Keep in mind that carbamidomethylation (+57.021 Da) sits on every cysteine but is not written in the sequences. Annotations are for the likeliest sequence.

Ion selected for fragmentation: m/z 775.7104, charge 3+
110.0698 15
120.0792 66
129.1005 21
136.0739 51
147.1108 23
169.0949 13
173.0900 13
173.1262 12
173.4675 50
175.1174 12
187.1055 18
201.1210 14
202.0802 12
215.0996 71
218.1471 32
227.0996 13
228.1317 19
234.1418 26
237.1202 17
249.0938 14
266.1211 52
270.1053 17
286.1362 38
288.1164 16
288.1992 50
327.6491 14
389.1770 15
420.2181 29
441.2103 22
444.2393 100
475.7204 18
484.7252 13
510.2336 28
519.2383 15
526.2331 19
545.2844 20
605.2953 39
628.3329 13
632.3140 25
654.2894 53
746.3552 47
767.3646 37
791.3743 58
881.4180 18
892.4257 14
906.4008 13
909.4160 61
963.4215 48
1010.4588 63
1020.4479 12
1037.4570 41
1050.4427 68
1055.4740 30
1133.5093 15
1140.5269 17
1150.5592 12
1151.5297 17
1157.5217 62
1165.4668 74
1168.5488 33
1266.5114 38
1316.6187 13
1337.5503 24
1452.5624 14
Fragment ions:
- y1, 147.1108
- y2, 218.1471
- y4, 444.2393
- y5, 545.2844
- y6, 632.3140
- y7, 746.3552
- y8, 909.4160
- y9, 1010.4588
- y10, 1157.5217
- b2, 266.1211
- b4, 526.2331
- b5, 654.2894
- b5²⁺, 327.6491
- b6, 767.3646
- b7, 881.4180
- b7²⁺, 441.2103
- b8²⁺, 484.7252
- b9, 1055.4740
- b10, 1168.5488
- y1-H2O, 129.1005
- y2-NH3, 201.1210
- b2-NH3, 249.0938
- b8-H2O²⁺, 475.7204
- b9-H2O, 1037.4570
- b9-H2O²⁺, 519.2383
- b10-NH3, 1151.5297
- int. NS, 202.0802
- int. PE, 227.0996
- int. LN, 228.1317
- int. STP, 286.1362
- int. QPY, 389.1770
- imm(H), 110.0698
- imm(F), 120.0792
- imm(Y), 136.0739
Proposed peptide: HQPYQLNSSLFTYNSTPEAK
Assignment confidence: near certain
Modified residues: none
Molecular formula: C104H153N27O34
Precursor mass error: +0.9 ppm
Share of listed intensity explained: 56%
Bonds covered: 16 of 19
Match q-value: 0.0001
Measured neutral mass: 2324.109 Da

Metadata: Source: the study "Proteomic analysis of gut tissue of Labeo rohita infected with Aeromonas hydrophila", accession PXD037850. The sample was prepared from Labeo rohita. Recorded for this sample: material: intestine tissue; treatment: vehicle (PBS injection); time: 48 hours post infection. Peptides were generated by digestion with trypsin. Instrument = Orbitrap Fusion; fragmentation = HCD.